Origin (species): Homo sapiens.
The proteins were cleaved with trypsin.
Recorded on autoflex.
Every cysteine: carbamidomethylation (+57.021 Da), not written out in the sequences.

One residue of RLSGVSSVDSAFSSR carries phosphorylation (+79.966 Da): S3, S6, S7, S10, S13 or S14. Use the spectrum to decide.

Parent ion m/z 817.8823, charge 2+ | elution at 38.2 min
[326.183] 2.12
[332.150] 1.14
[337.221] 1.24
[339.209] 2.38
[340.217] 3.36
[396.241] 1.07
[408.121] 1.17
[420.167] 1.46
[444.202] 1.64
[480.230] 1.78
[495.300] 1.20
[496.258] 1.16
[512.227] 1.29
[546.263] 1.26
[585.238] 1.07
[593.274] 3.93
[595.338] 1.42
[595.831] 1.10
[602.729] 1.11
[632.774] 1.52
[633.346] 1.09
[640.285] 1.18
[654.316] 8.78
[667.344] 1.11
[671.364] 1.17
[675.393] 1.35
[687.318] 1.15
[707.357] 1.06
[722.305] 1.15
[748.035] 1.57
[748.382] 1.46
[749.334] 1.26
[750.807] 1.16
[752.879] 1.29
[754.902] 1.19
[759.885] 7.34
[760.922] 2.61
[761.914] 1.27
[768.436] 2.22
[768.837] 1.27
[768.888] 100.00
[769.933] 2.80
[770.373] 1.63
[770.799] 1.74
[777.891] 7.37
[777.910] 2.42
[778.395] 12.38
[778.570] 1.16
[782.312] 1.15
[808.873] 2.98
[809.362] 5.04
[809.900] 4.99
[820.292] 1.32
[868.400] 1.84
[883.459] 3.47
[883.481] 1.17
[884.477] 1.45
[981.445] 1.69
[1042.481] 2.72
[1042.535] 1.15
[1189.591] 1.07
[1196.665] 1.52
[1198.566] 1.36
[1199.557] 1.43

Assigned site S3: RLS(+79.97)GVSSVDSAFSSR. For b5+ at 593.274, y10+ at 1042.481 and y12+ at 1198.566, S3 gives a match and placement on S6 gives none. There is a fit between b5+ at 593.274, y10+ at 1042.481 and y12+ at 1198.566 and S3, and none between b5+ at 593.274, y10+ at 1042.481 and y12+ at 1198.566 and S7. The evidence from b5+ at 593.274, y6+ at 654.316 and y10+ at 1042.481 fits S3 and not S10.

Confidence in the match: 0.99
Fragment assignments: y4+ 496.258; y6+ +SA 654.316; y8+ +VD 868.400; y10+ +SS 1042.481; y12+ +GV 1198.566; b5+ 593.274; b9+ 981.445; b13++ 687.318; y3-NH3+ 332.150; b3-H3PO4+ 339.209; b3-NH3+ 420.167; b4-H3PO4+ 396.241; b5-H3PO4+ 495.300; b7-H2O+ 749.334; b8-H3PO4+ 768.436; b9-H3PO4+ 883.459; b14-NH3++ 722.305; parent-H3PO4++ 768.888; parent-H2O++ 808.873; parent-NH3++ 809.362